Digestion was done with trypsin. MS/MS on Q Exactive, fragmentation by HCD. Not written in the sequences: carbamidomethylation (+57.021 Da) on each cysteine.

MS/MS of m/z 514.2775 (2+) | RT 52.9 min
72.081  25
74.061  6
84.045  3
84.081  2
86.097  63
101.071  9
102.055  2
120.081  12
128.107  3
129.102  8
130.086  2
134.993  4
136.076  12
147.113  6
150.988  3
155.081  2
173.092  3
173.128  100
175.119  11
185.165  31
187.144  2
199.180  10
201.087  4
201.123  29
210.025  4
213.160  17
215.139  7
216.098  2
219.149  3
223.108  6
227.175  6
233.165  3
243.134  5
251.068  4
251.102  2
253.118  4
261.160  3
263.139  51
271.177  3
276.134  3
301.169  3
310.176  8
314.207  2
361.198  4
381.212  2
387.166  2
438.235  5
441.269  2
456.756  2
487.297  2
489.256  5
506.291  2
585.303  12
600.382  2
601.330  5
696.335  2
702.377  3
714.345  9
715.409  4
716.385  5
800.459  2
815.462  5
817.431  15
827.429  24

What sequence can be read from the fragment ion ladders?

The precursor at m/z 514.2775, charge 2+, has a neutral mass of 1026.540 Da.

y series, read from the C-terminus, starting from water plus a proton (19.018):
y1 147.113: +128.095 = K
y2 310.176: +163.063 = Y
y3 381.212: +71.036 = A
y4 438.235: +57.023 = G
y5 585.303: +147.068 = F
y6 714.345: +129.042 = E
y7 827.429: +113.084 = L/I
MH+ minus the last y ion: 200.12 = a mass that would fit L/I + S, or T + V

b ladder, starting at 1.007 for a proton, read from the N-terminus:
b2 201.123: +200.116 = a mass that would fit L/I + S, or T + V
b3 314.207: +113.084 = L/I

Combined: [200.116]LEFGAYK. These steps give only the mass of each gap. L is written for L/I.

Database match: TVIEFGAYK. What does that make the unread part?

TV accounts for the 200.116 gap (calc. 200.116).
Its calculated mass is 1026.539 Da, and the precursor gives 1026.540.

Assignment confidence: high
Peak labels:
147.113  y1 +K
310.176  y2 +Y
381.212  y3 +A
438.235  y4 +G
585.303  y5 +F
714.345  y6 +E
827.429  y7 +I
201.123  b2 +TV
314.207  b3 +I
129.102  y1-18
130.086  y1-17
696.335  y6-18
74.061  a1
173.128  a2
185.165  int VI-28
213.160  int VI
215.139  int IE-28
243.134  int IE
276.134  int FGA
72.081  imm(V)
84.045  imm(E-18)
84.081  imm(K-17)
86.097  imm(L/I)
102.055  imm(E)
120.081  imm(F)
136.076  imm(Y)